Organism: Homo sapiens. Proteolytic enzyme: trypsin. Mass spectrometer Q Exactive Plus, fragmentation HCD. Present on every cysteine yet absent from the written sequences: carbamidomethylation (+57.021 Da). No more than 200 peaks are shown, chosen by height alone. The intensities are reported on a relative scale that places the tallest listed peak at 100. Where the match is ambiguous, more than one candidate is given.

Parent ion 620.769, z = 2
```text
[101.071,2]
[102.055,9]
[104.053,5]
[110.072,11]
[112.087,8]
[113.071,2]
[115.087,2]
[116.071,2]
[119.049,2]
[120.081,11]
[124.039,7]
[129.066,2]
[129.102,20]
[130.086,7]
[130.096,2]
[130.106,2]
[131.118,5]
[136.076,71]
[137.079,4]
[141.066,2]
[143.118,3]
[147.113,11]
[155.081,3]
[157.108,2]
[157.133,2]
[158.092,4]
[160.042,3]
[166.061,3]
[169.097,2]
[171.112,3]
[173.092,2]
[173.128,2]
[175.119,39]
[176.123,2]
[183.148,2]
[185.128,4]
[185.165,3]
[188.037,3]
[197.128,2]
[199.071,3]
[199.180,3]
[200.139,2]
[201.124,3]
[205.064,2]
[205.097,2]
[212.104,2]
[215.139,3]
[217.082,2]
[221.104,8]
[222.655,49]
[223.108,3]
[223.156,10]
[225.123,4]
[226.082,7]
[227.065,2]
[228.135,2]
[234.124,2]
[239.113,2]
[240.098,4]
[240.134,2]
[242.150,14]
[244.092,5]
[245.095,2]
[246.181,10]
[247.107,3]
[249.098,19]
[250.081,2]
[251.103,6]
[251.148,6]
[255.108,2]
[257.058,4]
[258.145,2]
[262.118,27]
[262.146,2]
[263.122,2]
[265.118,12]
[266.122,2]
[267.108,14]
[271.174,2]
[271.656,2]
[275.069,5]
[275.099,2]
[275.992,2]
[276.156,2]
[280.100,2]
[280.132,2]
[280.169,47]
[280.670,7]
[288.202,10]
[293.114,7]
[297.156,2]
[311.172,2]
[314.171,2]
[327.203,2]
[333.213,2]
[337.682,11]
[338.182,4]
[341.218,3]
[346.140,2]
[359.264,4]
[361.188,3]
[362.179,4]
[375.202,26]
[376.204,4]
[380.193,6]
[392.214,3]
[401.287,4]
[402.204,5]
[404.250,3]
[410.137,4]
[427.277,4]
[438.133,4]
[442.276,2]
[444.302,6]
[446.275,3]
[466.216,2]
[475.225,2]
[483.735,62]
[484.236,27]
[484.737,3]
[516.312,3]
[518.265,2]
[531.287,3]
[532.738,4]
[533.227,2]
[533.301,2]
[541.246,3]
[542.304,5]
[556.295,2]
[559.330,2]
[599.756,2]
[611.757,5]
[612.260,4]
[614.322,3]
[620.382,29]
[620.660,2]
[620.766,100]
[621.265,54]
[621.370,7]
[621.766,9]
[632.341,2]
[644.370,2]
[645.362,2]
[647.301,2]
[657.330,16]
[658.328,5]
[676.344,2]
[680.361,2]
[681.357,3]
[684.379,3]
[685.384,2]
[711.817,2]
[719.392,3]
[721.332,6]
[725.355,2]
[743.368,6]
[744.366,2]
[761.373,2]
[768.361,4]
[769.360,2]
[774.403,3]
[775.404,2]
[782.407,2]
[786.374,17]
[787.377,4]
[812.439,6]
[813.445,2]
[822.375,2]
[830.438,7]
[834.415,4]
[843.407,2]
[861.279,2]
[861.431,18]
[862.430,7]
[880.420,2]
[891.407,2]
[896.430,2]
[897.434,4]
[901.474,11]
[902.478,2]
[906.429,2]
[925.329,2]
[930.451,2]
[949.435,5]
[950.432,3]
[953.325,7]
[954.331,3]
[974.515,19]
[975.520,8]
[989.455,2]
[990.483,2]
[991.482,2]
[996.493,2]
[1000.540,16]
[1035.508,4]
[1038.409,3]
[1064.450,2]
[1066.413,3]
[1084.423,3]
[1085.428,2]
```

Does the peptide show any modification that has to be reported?
Yes, formylation on the N-terminus.

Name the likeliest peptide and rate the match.
(fo)-MDYEDDRLR
Assignment confidence: fairly high, 85%
Other candidates: none found

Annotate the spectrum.
ion	m/z
imm(E)	102.055
imm(M)	104.053
imm(R-NH3)	112.087
imm(Y)	136.076
imm(Y)+i	137.079
y1-H2O	157.108
y1-NH3	158.092
b1	160.042
y1	175.119
y1+i	176.123
b2-H2O	257.058
y2-NH3	271.174
y4-NH3^2	271.656
b2	275.069
y4^2	280.169
y4^2+i	280.670
y2	288.202
y5^2	337.682
y5^2+i	338.182
y6^2	402.204
a3	410.137
y3-NH3	427.277
b3	438.133
y3	444.302
y7-NH3^2	475.225
y7^2	483.735
y7^2+i	484.236
y7^2+2i	484.737
y8-NH3^2	532.738
y8^2	541.246
y4-NH3	542.304
y4	559.330
parent-H2O^2	611.757
parent-H2O^2+i	612.260
parent^2	620.766
parent^2+i	621.265
parent^2+2i	621.766
y5-NH3	657.330
y5-NH3+i	658.328
y6-NH3	786.374
y6-NH3+i	787.377
a7	925.329
y7-NH3	949.435
y7-NH3+i	950.432
b7	953.325
b7+i	954.331
b8	1066.413

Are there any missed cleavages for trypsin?
After R7; 1 in total.

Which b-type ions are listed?
b1, b2, b3, b7 and b8.

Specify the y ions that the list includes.
y1, y2, y3, y4, y5, y6, y7 and y8.

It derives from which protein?
Matrin-3 (MATR3, P43243), residues 217 to 225.